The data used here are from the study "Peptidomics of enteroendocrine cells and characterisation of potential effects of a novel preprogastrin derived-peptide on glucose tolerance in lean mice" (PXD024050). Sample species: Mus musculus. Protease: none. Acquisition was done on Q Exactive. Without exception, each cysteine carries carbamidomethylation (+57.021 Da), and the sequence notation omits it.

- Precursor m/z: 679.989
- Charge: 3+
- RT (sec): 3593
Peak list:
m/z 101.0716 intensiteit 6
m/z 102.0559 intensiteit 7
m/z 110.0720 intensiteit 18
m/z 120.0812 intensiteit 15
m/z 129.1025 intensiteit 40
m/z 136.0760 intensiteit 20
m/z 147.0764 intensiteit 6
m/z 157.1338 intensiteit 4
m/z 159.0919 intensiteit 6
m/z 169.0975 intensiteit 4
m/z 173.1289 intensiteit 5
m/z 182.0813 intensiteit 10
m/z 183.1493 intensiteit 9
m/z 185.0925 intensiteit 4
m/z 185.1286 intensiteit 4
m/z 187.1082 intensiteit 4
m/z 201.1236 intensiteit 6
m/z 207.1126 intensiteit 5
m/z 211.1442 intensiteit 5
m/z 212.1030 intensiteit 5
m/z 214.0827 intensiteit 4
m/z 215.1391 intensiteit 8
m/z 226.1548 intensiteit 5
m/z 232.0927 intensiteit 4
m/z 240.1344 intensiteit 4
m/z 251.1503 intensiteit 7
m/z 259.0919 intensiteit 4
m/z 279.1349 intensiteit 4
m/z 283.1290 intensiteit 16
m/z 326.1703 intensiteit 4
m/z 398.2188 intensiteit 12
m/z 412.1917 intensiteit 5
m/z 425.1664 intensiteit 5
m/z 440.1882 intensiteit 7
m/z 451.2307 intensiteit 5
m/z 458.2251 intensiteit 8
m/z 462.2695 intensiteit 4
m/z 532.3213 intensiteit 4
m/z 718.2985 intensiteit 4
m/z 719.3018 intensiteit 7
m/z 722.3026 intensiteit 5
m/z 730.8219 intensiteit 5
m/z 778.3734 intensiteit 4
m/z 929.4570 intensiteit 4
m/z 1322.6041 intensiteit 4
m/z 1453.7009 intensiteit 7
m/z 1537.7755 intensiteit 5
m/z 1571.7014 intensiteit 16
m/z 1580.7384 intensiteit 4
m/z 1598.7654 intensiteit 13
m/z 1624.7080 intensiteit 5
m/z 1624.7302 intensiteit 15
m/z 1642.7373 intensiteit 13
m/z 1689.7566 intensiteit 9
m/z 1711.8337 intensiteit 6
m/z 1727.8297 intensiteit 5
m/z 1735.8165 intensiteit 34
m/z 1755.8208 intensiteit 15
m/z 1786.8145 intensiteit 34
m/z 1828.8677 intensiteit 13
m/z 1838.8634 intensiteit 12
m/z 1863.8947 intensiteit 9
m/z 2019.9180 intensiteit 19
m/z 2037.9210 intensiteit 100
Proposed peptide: SSGAHGEEGSARMWKALTY (0.99)
Theoretical neutral mass: 2036.9374 Da | Matched intensity: 37% | Bonds covered: 9 of 18 | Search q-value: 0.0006 | Protein match: Cytochrome c oxidase subunit 6A1, mitochondrial (Cox6a1, P43024) | Position in protein: 27-45 | Species: Mus musculus | Measured neutral mass: 2036.945 Da
Fragment ions:
| m/z | ion |
|---|---|
| 1735.8165 | y15 |
| 136.0760 | imm(Y) |
| 110.0720 | imm(H) |
| 1571.7014 | b15 |
| 283.1290 | y2 |
| 1624.7302 | b16-H2O |
| 1755.8208 | b17 |
| 1642.7373 | b16 |
| 1598.7654 | y14 |
| 1838.8634 | b18-H2O |
| 182.0813 | y1 |
| 1863.8947 | y17 |
| 440.1882 | b5 |
| 102.0559 | imm(E) |
| 159.0919 | imm(W) |
| 147.0764 | a2 |
| 412.1917 | a5 |
| 1727.8297 | a17 |
| 722.3026 | b14^2+ |
| 214.0827 | b3-H2O |
| 1580.7384 | y14-H2O |
| 232.0927 | b3 |